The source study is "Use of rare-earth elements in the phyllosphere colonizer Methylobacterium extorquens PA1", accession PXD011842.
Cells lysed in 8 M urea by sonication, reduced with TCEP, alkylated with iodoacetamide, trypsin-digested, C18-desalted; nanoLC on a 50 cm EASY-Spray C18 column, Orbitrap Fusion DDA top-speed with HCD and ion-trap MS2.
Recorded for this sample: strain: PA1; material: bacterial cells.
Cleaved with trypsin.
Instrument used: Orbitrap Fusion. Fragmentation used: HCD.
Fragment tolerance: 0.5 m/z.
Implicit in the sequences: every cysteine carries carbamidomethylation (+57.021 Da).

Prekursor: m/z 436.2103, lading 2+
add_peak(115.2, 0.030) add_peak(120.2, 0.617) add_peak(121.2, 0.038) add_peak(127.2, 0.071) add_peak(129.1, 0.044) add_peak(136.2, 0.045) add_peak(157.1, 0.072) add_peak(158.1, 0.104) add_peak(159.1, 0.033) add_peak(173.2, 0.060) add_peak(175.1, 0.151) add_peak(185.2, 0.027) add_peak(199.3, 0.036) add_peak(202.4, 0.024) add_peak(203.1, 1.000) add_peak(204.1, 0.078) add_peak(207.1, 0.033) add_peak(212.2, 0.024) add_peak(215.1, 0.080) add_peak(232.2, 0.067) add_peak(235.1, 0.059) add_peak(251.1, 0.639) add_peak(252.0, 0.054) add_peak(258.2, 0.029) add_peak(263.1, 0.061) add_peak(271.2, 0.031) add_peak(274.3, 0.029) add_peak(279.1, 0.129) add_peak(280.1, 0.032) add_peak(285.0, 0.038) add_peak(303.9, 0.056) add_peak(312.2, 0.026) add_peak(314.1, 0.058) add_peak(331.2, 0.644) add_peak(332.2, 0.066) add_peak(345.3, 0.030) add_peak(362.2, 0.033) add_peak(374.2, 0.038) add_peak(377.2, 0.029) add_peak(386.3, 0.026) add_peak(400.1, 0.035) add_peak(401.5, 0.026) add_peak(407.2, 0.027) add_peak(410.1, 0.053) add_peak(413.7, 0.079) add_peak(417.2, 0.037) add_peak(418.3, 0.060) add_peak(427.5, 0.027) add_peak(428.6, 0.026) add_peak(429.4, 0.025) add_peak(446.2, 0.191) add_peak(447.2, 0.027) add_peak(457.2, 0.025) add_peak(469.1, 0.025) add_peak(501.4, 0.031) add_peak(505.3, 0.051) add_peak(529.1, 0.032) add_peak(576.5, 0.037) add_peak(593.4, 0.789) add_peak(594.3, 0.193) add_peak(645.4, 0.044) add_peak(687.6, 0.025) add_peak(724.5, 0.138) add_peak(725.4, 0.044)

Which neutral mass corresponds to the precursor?
Mass (neutral) 870.406 Da, computed as (m/z − 1.00728) × 2.

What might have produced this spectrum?
#1 FMFDVGR [0.99]

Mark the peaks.
y1 (175.1) | y2 (232.2) | y3 (331.2) | y4 (446.2) | y5 (593.4) | y6 (724.5) | b2 (279.1) | y1-NH3 (158.1) | a2 (251.1) | y4 13C (447.2) | y5 13C (594.3) | y6 13C (725.4)